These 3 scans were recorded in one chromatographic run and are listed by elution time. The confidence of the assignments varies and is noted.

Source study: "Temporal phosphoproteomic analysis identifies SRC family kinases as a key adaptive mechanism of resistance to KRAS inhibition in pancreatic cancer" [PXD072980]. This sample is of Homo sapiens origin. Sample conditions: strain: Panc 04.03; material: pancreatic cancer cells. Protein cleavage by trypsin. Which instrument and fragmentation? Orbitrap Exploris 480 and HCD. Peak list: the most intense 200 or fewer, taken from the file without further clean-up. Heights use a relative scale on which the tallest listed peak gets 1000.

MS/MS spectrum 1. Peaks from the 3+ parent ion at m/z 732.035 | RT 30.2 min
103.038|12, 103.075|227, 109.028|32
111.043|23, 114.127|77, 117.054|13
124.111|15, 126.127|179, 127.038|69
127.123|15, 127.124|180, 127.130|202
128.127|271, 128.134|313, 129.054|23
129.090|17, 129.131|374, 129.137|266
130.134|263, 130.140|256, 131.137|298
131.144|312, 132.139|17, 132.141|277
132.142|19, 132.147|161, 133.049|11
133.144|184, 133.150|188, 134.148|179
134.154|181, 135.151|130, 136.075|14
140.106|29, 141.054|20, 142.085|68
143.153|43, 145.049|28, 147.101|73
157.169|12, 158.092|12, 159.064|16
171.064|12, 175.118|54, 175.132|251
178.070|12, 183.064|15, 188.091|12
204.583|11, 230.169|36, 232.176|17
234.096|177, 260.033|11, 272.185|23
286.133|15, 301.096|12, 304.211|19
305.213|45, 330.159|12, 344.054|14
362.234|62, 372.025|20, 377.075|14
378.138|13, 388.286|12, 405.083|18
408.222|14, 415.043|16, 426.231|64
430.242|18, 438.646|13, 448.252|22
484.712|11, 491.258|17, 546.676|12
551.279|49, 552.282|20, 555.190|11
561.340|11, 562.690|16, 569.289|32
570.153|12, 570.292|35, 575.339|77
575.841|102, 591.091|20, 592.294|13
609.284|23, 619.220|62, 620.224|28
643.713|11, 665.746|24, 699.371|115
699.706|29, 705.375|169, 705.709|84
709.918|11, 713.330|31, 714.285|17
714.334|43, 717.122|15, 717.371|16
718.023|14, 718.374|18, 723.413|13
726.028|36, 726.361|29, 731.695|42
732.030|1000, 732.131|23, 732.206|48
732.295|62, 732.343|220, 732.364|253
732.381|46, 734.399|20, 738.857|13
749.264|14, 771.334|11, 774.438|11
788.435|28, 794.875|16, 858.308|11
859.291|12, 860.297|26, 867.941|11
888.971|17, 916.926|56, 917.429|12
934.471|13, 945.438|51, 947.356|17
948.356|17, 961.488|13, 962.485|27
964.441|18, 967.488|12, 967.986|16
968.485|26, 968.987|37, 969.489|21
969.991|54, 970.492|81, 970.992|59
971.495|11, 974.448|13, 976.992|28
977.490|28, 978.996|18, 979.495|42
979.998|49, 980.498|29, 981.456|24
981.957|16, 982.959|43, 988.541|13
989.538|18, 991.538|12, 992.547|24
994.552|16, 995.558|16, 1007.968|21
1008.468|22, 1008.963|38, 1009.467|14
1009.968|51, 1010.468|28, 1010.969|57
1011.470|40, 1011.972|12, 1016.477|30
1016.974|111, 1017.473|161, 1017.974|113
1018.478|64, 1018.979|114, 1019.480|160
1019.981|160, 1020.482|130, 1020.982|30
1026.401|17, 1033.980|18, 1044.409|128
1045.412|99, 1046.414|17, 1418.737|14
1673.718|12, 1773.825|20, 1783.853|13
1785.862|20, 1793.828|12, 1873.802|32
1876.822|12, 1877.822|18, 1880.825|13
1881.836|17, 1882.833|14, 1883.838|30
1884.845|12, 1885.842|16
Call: [TMTpro]-GPEEK[TMTpro]PAQESNY[Phospho]R at M+1, weak
Peak identities: 126.127 [reporter ion] | 127.123 [reporter ion] | 127.124 [reporter ion] | 127.130 [reporter ion] | 128.127 [reporter ion] | 128.134 [reporter ion] | 129.131 [reporter ion] | 129.137 [reporter ion] | 130.134 [reporter ion] | 130.140 [reporter ion] | 131.137 [reporter ion] | 131.144 [reporter ion] | 132.139 [reporter ion] | 132.141 [reporter ion] | 132.142 [reporter ion] | 132.147 [reporter ion] | 133.144 [reporter ion] | 133.150 [reporter ion] | 134.148 [reporter ion] | 134.154 [reporter ion] | 135.151 [reporter ion] | 136.075 [immonium Y] | 158.092 [y1-NH3] | 175.118 [y1] | 305.213 [tag ion] | 362.234 [b1] | 575.339 [b5++] | 575.841 [b5++ iso1] | 619.220 [y4] | 620.224 [y4 iso1] | 717.371 [b4] | 718.374 [b4 iso1] | 723.413 [b8++] | 731.695 [p+++] | 732.030 [p+++ iso1] | 738.857 [y9++] | 858.308 [y6-H2O] | 859.291 [y6-NH3] | 860.297 [y6-NH3 iso1] | 947.356 [y7] | 948.356 [y7 iso1] | 1026.401 [y8-H2O] | 1044.409 [y8] | 1045.412 [y8 iso1] | 1046.414 [y8 iso2]

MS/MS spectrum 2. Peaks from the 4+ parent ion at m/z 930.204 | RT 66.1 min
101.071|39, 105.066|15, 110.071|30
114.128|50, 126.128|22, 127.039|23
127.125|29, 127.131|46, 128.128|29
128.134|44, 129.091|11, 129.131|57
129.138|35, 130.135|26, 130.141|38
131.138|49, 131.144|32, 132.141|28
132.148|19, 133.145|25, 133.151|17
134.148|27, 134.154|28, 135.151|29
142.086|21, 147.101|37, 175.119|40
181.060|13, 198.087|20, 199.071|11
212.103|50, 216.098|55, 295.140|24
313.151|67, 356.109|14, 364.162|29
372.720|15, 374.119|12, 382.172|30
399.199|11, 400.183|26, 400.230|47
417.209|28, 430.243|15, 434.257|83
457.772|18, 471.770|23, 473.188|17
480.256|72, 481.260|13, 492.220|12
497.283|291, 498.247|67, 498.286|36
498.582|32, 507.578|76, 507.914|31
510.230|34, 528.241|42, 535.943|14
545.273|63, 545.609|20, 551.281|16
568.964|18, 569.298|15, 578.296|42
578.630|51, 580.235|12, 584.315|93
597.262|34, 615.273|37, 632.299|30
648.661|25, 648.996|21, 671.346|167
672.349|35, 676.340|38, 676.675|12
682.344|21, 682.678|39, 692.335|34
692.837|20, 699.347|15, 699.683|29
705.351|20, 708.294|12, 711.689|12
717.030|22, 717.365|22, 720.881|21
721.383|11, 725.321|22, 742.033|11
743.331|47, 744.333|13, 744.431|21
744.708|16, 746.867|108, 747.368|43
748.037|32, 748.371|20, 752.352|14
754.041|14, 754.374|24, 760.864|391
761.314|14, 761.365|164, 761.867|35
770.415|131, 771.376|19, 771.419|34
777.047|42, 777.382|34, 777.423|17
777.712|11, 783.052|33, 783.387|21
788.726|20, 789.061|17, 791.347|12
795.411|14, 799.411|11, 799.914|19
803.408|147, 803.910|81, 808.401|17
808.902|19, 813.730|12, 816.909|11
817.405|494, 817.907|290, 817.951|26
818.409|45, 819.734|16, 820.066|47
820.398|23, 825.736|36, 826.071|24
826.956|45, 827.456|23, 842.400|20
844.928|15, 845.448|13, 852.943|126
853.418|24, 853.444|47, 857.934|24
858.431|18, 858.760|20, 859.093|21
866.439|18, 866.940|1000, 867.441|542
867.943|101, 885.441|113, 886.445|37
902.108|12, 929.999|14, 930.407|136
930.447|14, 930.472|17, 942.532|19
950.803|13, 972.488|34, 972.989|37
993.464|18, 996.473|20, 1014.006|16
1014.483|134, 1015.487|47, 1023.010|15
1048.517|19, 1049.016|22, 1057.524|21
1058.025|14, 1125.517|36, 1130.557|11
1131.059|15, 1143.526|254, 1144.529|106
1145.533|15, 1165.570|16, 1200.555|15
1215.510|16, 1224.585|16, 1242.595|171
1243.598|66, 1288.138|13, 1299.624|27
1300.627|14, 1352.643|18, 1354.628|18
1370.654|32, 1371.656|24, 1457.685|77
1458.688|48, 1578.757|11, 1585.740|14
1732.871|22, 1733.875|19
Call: [TMTpro]-EPGRPTPTY[Phospho]HLVPNTSQSQVEEDVSSPPQR at M+1, very strong
Peak identities: 101.071 [immonium Q] | 110.071 [immonium H] | 126.128 [reporter ion] | 127.125 [reporter ion] | 127.131 [reporter ion] | 128.128 [reporter ion] | 128.134 [reporter ion] | 129.131 [reporter ion] | 129.138 [reporter ion] | 130.135 [reporter ion] | 130.141 [reporter ion] | 131.138 [reporter ion] | 131.144 [reporter ion] | 132.141 [reporter ion] | 132.148 [reporter ion] | 133.145 [reporter ion] | 133.151 [reporter ion] | 134.148 [reporter ion] | 134.154 [reporter ion] | 135.151 [reporter ion] | 175.119 [y1] | 198.087 [int(NT-H2O)] | 212.103 [int(PN)] | 216.098 [int(NT)] | 295.140 [int(PNT-H2O)] | 313.151 [int(PNT)] | 356.109 [int(EED-H2O)] | 372.720 [b4++] | 374.119 [int(EED)] | 400.183 [int(PNTS)] | 400.230 [y3] | 434.257 [b1] | 471.770 [b6++] | 473.188 [int(VEED)] | 480.256 [y4-NH3] | 481.260 [y4-NH3 iso1] | 497.283 [y4] | 498.286 [y4 iso1] | 507.578 [b10+++] | 507.914 [b10+++ iso1] | 528.241 [int(PNTSQ)] | 545.273 [b11+++] | 545.609 [b11+++ iso1] | 578.296 [b12+++] | 578.630 [b12+++ iso1] | 584.315 [y5] | 615.273 [int(PNTSQS)] | 648.661 [b14+++] | 648.996 [b14+++ iso1] | 671.346 [y6] | 672.349 [y6 iso1] | 682.344 [b15+++] | 682.678 [b15+++ iso1] | 692.335 [b9++] | 692.837 [b9++ iso1] | 744.431 [b4] | 752.352 [b10-NH3++] | 754.041 [b17+++] | 754.374 [b17+++ iso1] | 760.864 [b10++] | 761.365 [b10++ iso1] | 761.867 [b10++ iso2] | 770.415 [y7] | 771.419 [y7 iso1] | 783.052 [b18+++] | 783.387 [b18+++ iso1] | 791.347 [int(PTY[Phospho]HLV)] | 808.401 [b11-H2O++] | 808.902 [b11-H2O++ iso1] | 817.405 [b11++] | 817.907 [b11++ iso1] | 818.409 [b11++ iso2] | 825.736 [b19+++] | 826.071 [b19+++ iso1] | 857.934 [b12-H2O++] | 858.431 [b12-H2O++ iso1] | 866.940 [b12++] | 867.441 [b12++ iso1] | 867.943 [b12++ iso2] | 885.441 [y8] | 886.445 [y8 iso1] | 942.532 [b6] | 972.488 [b14++] | 972.989 [b14++ iso1] | 996.473 [y9-H2O] | 1014.006 [b15-H2O++] | 1014.483 [y9] | 1015.487 [y9 iso1] | 1023.010 [b15++] | 1057.524 [b16-H2O++] | 1058.025 [b16-H2O++ iso1] | 1125.517 [y10-H2O] | 1130.557 [b17++] | 1131.059 [b17++ iso1] | 1143.526 [y10] | 1144.529 [y10 iso1] | 1145.533 [y10 iso2] | 1165.570 [b18-NH3++] | 1224.585 [y11-H2O] | 1242.595 [y11] | 1243.598 [y11 iso1] | 1352.643 [y12-H2O] | 1370.654 [y12] | 1371.656 [y12 iso1] | 1457.685 [y13] | 1458.688 [y13 iso1] | 1585.740 [y14] | 1732.871 [b12] | 1733.875 [b12 iso1]

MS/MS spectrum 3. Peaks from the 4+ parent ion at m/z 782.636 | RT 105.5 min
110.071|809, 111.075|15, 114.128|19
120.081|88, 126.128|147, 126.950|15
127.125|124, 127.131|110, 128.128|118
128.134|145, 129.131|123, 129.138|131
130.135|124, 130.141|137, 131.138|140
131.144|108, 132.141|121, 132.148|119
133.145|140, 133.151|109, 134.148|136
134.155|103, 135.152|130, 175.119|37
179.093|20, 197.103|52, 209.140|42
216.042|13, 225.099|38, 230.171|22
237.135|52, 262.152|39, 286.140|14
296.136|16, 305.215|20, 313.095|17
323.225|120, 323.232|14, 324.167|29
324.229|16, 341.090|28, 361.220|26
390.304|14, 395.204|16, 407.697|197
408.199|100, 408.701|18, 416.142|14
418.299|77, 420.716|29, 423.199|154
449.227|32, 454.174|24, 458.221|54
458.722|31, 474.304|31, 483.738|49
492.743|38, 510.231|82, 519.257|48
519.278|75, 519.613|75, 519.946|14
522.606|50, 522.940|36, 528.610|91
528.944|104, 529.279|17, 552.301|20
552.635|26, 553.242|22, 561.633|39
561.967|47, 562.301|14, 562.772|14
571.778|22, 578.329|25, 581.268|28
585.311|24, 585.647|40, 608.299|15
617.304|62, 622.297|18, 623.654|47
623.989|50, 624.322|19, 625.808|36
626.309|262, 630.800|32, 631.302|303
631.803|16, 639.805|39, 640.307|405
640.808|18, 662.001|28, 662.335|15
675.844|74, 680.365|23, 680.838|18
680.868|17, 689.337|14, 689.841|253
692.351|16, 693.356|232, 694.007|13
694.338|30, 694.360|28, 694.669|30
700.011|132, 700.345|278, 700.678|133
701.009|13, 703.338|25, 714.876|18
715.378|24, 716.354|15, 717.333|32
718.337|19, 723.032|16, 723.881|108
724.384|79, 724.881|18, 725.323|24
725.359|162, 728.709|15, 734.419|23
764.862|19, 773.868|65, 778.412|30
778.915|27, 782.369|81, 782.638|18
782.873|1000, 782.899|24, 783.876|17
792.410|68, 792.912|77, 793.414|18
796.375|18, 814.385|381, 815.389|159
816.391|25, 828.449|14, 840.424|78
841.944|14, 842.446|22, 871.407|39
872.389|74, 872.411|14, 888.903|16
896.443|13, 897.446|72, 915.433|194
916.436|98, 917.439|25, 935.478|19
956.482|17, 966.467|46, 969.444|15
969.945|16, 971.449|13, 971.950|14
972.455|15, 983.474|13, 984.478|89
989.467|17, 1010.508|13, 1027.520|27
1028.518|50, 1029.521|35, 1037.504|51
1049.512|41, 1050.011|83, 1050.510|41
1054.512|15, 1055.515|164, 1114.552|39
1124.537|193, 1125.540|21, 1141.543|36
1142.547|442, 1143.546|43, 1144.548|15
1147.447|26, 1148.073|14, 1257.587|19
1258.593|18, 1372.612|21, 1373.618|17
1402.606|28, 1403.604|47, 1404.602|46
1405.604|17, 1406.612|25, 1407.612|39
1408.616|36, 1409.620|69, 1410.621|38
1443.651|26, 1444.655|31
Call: no peptide assigned